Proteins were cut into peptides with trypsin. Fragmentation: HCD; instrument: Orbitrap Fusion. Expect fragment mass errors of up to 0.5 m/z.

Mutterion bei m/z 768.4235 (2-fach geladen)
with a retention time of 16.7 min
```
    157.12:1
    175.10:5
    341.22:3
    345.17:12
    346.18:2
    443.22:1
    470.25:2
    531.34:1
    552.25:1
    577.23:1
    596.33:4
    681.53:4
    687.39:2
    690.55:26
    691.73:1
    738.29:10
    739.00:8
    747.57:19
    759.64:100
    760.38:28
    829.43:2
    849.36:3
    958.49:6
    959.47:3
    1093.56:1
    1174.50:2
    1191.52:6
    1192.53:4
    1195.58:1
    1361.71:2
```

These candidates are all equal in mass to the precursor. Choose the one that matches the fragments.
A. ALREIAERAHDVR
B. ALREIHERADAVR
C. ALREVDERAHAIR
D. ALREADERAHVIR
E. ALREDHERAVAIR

Best fit: B

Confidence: secure, 99%
Peaks accounted for: [(175.10, "y1+"), (345.17, "y3+"), (531.34, "y5+"), (687.39, "y6+"), (1195.58, "y10+"), (341.22, "b3+"), (470.25, "b4+"), (849.36, "b7+"), (1191.52, "b10+"), (596.33, "b10++"), (1361.71, "b12+"), (681.53, "b12++"), (443.22, "y4-NH3+"), (1174.50, "b10-NH3+"), (759.64, "parent-H2O++"), (760.38, "parent-NH3++"), (1192.53, "b10+ M+1")]